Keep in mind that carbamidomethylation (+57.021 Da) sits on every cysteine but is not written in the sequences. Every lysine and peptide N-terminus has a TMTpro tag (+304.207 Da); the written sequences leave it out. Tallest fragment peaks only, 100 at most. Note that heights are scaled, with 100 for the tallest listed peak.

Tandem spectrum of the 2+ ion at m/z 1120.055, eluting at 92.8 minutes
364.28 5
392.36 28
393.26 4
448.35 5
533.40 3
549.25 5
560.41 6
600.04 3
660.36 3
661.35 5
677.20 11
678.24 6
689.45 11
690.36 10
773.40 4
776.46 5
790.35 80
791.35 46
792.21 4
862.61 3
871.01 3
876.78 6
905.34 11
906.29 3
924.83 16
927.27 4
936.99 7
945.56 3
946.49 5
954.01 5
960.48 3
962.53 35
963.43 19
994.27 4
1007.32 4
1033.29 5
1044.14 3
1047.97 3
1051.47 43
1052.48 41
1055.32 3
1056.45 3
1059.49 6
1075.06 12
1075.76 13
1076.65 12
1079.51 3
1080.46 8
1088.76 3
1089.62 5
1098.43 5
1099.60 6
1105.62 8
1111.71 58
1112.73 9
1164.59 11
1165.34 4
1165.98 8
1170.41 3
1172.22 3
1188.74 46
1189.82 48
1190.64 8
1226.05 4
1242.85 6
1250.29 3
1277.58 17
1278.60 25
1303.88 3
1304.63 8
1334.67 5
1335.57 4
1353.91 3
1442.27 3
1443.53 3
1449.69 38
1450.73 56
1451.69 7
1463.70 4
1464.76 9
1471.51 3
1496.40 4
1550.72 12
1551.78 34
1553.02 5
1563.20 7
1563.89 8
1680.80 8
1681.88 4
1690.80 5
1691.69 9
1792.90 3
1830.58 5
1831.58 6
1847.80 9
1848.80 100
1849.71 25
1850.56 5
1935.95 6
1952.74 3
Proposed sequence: SPAESCDLLGDIQTCIR
Assignment confidence: 0.99
Other possibilities: none
Modified residues: only the fixed ones
Elemental formula: C86[13C]7H156N24[15N]2O33S2
Calculated mass: 2238.0945 Da
Share of listed intensity explained: 43%
Organism: Homo sapiens
Neutral mass: 2238.095 Da
Ions assigned: 364.28: a1, 392.36: b1, 393.26: b1 13C, 448.35: y3, 549.25: y4, 560.41: b3, 660.36: y5-NH3, 661.35: a4, 677.20: y5, 678.24: y5 13C, 689.45: b4, 773.40: y6-NH3, 776.46: b5, 790.35: y6, 791.35: y6 13C, 905.34: y7, 906.29: y7 13C, 924.83: y16++, 945.56: y8-NH3, 962.53: y8, 963.43: y8 13C, 1051.47: b7, 1075.76: y9, 1164.59: b8, 1188.74: y10, 1277.58: b9, 1334.67: b10, 1335.57: b10 13C, 1449.69: b11, 1463.70: y12, 1550.72: y13, 1690.80: b13, 1847.80: y16

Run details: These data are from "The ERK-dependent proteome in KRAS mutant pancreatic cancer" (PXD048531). Sample: Homo sapiens. Recorded for this sample: material: cultured cells; health: pancreatic ductal adenocarcinoma (KRAS mutant); extract: total peptides (global proteome); multiplexed conditions: SCH772984 1 uM vs vehicle (DMSO), 1 h and 24 h; fraction: 15. Protein cleavage by trypsin. Run on Orbitrap Fusion Lumos, fragmented with CID. Fragments were measured at unit resolution, so match them within 0.5 m/z.